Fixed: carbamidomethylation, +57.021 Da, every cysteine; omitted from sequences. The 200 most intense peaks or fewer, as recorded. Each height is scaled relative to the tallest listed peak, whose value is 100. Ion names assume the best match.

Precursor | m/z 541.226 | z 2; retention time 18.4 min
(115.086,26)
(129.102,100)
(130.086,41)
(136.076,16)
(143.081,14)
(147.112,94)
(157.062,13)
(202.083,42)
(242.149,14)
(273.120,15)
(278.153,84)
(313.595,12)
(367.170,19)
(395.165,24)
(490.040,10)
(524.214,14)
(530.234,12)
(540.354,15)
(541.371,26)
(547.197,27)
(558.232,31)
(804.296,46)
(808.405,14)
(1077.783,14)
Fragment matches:
ion	m/z
y1	147.112
y2	278.153
y4	524.214
b2	143.081
b4	395.165
b5	558.232
b7	804.296
y1-H2O	129.102
y1-NH3	130.086
a2	115.086
a4	367.170
a5	530.234
DHYM internal	547.197
immonium Y	136.076
Ranked matches:
1) AADHYMDMK, high
Modified residues: none | Molecular formula: C45H68N12O15S2 | Intensity explained: 76% | Bonds covered: 5 of 8 | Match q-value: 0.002 | Observed mass: 1080.437 Da | Order not fixed by the main ion series: D3-H4, M6-D7

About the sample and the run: Experimental condition: organism: Plasmodium falciparum. Proteins were digested with trypsin. Method used for fragmentation: HCD.